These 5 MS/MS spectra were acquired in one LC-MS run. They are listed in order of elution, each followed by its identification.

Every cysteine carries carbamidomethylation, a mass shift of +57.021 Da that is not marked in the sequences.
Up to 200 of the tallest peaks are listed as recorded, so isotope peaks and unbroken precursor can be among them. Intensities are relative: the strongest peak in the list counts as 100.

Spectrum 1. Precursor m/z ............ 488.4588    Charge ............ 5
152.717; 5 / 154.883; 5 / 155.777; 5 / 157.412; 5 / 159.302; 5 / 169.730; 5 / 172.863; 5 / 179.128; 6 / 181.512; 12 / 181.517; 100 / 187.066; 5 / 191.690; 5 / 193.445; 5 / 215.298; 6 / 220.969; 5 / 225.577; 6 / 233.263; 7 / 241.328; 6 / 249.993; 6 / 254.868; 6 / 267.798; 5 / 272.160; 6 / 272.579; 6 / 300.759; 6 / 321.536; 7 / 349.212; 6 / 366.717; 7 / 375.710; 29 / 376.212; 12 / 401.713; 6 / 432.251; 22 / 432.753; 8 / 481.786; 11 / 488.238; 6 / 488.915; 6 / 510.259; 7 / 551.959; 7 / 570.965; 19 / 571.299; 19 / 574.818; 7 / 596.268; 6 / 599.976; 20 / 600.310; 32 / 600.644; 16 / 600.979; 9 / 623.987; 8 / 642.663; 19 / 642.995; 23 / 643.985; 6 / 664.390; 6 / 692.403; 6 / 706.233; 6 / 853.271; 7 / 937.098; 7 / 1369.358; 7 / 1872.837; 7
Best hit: LGTLQGASGGRYEGEVLAGRPHGR
Confidence: 90%
Backbone bonds with an ion: 9 of 23
Ion assignments: 375.710: y7++; 432.251: y8++; 481.786: y9++; 574.818: y11++; 551.959: y15+++; 570.965: y16+++; 599.976: y17+++; 642.663: y19+++; 272.160: b3+; 376.212: y7++ isotope; 432.753: y8++ isotope; 571.299: y16+++ isotope; 600.310: y17+++ isotope; 600.644: y17+++ 2nd isotope; 600.979: y17+++ 3rd isotope; 642.995: y19+++ isotope

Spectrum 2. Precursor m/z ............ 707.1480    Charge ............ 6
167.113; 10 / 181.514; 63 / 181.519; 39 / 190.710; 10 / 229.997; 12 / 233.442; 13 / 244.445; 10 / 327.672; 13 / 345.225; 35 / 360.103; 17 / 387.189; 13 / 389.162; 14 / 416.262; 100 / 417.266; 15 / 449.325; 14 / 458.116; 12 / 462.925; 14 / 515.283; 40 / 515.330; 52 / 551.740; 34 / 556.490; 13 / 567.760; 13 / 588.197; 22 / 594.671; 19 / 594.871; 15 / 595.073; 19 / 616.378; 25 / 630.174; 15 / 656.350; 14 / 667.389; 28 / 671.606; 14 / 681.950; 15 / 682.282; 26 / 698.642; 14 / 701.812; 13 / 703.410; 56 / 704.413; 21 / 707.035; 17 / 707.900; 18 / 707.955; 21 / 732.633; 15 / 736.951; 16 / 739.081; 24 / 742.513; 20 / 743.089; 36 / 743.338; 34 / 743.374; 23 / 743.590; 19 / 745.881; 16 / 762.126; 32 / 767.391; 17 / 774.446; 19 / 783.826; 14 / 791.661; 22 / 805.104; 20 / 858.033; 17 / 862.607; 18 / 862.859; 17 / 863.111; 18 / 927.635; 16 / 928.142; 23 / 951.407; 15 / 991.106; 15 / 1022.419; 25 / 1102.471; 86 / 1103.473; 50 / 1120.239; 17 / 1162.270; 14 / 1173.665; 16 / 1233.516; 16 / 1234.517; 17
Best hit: KVTADPMDEDMPSPPARHEPMDHDMSDNESTASTVAVAR
Confidence: 90%
Backbone bonds with an ion: 10 of 38
Ion assignments: 345.225: y3+; 416.262: y4+; 515.330: y5+; 616.378: y6+; 703.410: y7+; 774.446: y8+; 515.283: b5+; 743.374: b7+; 1102.471: b10+; 551.740: b10++; 1233.516: b11+; 360.103: DED internal; 387.189: VTAD internal; 588.197: PMDED internal; 417.266: y4+ isotope; 704.413: y7+ isotope; 1103.473: b10+ isotope; 1234.517: b11+ isotope

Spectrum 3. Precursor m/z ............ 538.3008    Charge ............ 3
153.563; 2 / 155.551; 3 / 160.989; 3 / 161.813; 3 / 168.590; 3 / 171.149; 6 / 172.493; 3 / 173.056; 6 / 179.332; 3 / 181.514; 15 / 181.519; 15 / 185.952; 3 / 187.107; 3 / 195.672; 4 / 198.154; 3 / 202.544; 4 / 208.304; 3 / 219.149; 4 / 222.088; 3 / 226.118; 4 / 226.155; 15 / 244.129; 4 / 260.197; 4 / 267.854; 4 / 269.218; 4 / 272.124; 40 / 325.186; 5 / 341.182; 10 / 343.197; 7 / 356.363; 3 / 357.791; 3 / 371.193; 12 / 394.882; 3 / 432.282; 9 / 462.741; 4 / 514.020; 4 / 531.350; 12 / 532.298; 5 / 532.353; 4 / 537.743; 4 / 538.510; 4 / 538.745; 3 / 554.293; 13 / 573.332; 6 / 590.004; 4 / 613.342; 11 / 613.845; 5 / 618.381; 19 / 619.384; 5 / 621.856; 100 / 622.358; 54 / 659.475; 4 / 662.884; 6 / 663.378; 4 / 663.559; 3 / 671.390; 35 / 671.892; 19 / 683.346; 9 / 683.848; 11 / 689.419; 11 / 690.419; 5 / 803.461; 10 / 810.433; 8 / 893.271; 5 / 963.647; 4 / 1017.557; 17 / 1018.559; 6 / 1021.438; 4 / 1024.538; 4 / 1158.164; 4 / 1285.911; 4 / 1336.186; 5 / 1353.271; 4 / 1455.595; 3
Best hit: GDVVPKDVNASVATIK
Confidence: 99%
Backbone bonds with an ion: 11 of 15
Ion assignments: 260.197: y2+; 432.282: y4+; 531.350: y5+; 618.381: y6+; 689.419: y7+; 803.461: y8+; 1017.557: y10+; 573.332: y11++; 621.856: y12++; 671.390: y13++; 173.056: b2+; 272.124: b3+; 371.193: b4+; 810.433: b8+; 462.741: b9++; 613.342: y12-NH3++; 244.129: a3+; 343.197: a4+; 532.298: p-H2O+++; 187.107: SV internal; 226.155: PK internal; 341.182: PKD internal; 554.293: PKDVN internal; 532.353: y5+ isotope; 613.845: y12-NH3++ isotope; 619.384: y6+ isotope; 622.358: y12++ isotope; 671.892: y13++ isotope; 690.419: y7+ isotope; 1018.559: y10+ isotope

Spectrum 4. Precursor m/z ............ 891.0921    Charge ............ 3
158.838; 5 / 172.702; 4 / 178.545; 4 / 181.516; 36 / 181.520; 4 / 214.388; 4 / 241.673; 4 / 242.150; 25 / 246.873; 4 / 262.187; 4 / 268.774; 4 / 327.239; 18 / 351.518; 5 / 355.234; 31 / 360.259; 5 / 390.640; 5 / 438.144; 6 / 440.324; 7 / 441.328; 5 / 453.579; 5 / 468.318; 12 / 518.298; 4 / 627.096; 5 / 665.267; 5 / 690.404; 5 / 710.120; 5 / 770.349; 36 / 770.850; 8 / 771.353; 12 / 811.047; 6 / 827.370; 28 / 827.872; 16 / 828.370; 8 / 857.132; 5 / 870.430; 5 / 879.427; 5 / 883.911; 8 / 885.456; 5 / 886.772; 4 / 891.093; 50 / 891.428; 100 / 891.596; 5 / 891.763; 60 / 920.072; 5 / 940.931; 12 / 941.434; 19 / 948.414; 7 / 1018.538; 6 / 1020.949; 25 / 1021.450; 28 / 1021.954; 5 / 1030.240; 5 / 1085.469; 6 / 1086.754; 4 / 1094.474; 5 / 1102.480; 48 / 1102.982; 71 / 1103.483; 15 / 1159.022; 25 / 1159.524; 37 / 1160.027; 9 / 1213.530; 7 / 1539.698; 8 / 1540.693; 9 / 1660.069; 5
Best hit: AGLIIYCNINPASAGAHGGGGGGGTGSER
Confidence: 90%
Backbone bonds with an ion: 11 of 28
Ion assignments: 948.414: y12+; 1085.469: y13+; 1213.530: y15+; 1539.698: y19+; 770.349: y19++; 827.370: y20++; 883.911: y21++; 940.931: y22++; 1020.949: y23++; 1102.480: y24++; 1159.022: y25++; 242.150: b3+; 355.234: b4+; 468.318: b5+; 1018.538: b9+; 327.239: a4+; 440.324: a5+; 891.093: p+++; 438.144: YCN internal; 770.850: y19++ isotope; 771.353: y19++ 2nd isotope; 827.872: y20++ isotope; 828.370: y20++ 2nd isotope; 891.428: p+++ isotope; 891.763: p+++ 2nd isotope; 941.434: y22++ isotope; 1021.450: y23++ isotope; 1021.954: y23++ 2nd isotope; 1102.982: y24++ isotope; 1103.483: y24++ 2nd isotope; 1159.524: y25++ isotope; 1160.027: y25++ 2nd isotope; 1540.693: y19+ isotope

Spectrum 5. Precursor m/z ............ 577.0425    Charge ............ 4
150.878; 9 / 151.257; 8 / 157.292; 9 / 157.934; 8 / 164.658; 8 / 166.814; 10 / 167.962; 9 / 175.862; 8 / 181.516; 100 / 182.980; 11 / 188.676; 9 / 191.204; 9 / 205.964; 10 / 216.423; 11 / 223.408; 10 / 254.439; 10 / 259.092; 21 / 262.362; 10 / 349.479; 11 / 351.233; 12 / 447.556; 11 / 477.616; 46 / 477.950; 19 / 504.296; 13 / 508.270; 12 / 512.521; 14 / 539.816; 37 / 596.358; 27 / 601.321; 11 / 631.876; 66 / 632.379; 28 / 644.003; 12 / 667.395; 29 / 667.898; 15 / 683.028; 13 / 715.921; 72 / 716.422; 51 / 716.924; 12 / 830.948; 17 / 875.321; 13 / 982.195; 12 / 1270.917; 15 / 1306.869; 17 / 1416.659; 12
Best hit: EEVEGTDDPAALAQLLAHNRR
Confidence: 90%
Backbone bonds with an ion: 8 of 20
Ion assignments: 504.296: y8++; 539.816: y9++; 596.358: y10++; 631.876: y11++; 667.395: y12++; 715.921: y13++; 477.616: y13+++; 830.948: y15++; 683.028: y19+++; 512.521: y19++++; 259.092: b2+; 875.321: b8+; 477.950: y13+++ isotope; 632.379: y11++ isotope; 667.898: y12++ isotope; 716.422: y13++ isotope; 716.924: y13++ 2nd isotope

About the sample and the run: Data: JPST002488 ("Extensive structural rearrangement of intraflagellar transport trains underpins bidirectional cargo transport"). The material is from Chlamydomonas reinhardtii. Deciliated cilia cross-linked in situ with 1 mM DSSO, acetone precipitated, reduced, alkylated, digested with trypsin/LysC, C18 desalted, fractionated by Superdex 30 size exclusion chromatography; Orbitrap Eclipse LC-MS with FAIMS at several compensation voltages. Sample details: strain: CC-4422 (dhc1b-3, mt+); genotype: dhc1b-3 temperature-sensitive dynein-2 heavy chain mutant; material: cilia; treatment: 34 °C for 10 hours, in situ DSSO cross-linking; medium: Tris-acetate-phosphate (TAP); extract: DSSO cross-linked peptides, size exclusion chromatography fraction; fraction: SEC B2. The sample was digested using trypsin. MS instrument: Orbitrap Eclipse.